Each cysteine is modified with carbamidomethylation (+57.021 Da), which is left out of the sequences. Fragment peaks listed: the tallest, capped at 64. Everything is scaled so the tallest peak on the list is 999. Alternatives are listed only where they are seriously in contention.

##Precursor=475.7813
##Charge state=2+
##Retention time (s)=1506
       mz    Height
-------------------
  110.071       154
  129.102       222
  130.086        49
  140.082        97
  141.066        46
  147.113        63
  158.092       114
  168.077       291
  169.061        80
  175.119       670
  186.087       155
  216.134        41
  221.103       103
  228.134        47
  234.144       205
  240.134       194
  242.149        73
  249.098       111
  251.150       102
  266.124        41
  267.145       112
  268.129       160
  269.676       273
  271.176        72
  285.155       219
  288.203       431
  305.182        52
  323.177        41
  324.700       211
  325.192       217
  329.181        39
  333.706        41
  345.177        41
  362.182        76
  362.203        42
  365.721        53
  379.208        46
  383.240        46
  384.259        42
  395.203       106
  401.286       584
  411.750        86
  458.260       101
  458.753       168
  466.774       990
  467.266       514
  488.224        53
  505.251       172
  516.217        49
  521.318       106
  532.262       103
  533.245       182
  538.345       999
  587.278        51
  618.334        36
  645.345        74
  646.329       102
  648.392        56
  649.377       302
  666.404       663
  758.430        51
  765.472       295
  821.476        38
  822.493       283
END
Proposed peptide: QGVQHLLR, 0.99
Mods: none
Chemical formula: C41H71N15O11
Precursor mass error: +2.4 ppm
Intensity explained: 78%
Taxon: Homo sapiens
Observed mass: 949.548 Da
Matched peaks: y4 at 538.345, prec-H2O++ at 466.774, y1 at 175.119, y5 at 666.404, y3 at 401.286, prec-NH3++ at 467.266, y2 at 288.203, y5-NH3 at 649.377, y6 at 765.472, b2-H2O at 168.077, y7 at 822.493, y4++ at 269.676, b3 at 285.155, y5-NH3++ at 325.192, b5-NH3 at 533.245, b3-NH3 at 268.129, b2 at 186.087, imm H at 110.071, a2 at 158.092, b3-H2O at 267.145, y4-NH3 at 521.318, b4-H2O at 395.203, b5-H2O at 532.262, internal-HL at 251.150, b6-NH3 at 646.329, y7++ at 411.750, b2-NH3 at 169.061, b6-H2O at 645.345, y2-NH3 at 271.176, b7-H2O at 758.430, internal-VQ at 228.134, y6++ at 383.240, internal-QHL at 379.208, y3-NH3 at 384.259, internal-QH at 266.124, b6-H2O++ at 323.177, y5++ at 333.706

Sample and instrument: In terms of species, the sample is from Homo sapiens. Conditions of this sample: clinical group: histologically normal; time: adult; material: CD8+ T cells; extract: basic reversed-phase peptide fractionation; method: basic reversed-phase fractionation, LTQ Orbitrap Elite; fraction: 11. Proteins were cut into peptides with trypsin. Fragmentation: HCD.